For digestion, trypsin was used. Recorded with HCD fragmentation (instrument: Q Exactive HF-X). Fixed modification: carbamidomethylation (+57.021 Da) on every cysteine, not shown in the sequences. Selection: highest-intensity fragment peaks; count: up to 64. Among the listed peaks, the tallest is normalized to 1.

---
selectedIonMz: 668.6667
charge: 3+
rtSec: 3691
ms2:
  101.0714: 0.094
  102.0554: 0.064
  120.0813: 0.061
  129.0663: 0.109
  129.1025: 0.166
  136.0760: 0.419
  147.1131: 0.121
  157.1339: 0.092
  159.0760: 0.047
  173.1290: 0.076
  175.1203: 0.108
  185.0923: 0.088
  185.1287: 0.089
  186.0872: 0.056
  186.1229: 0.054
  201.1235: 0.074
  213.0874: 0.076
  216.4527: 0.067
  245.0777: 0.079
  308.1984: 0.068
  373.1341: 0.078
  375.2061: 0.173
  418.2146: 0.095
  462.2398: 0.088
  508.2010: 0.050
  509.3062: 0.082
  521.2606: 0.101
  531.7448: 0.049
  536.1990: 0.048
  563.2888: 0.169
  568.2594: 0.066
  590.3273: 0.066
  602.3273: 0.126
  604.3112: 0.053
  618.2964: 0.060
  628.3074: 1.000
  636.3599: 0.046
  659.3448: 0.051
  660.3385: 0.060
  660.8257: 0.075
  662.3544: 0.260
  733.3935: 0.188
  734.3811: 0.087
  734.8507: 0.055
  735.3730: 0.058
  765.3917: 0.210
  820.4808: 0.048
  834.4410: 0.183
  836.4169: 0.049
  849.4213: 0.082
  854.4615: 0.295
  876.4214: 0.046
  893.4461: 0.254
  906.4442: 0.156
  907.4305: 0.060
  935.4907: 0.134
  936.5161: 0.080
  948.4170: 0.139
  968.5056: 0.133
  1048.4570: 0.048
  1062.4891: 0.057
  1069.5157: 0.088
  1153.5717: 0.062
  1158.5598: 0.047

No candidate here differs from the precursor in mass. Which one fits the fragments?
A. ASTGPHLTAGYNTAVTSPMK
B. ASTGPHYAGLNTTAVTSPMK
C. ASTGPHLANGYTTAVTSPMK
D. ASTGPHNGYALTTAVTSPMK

C - ASTGPHLANGYTTAVTSPMK. Match counts for b and y ions: 11 for A, 10 for B, 13 for C and 10 for D.

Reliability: very high
Peak annotations: {"y(1)-H2O": 129.1025, "imm. Y": 136.0760, "y(1)": 147.1131, "b(2)": 159.0760, "y(3)": 375.2061, "y(4)": 462.2398, "y(5)": 563.2888, "y(6)": 662.3544, "y(7)": 733.3935, "b(8)": 735.3730, "y(8)": 834.4410, "b(9)": 849.4213, "b(10)": 906.4442, "y(9)": 935.4907, "b(11)": 1069.5157}
Likely also present: GAEDYPDPPLPHSYSSDR/3 at m/z 668.30, with b(2) 129.0663, y(1) 175.1203, b(4) 373.1341, b(5) 536.1990, y(8) 948.4170, y(10) 1158.5598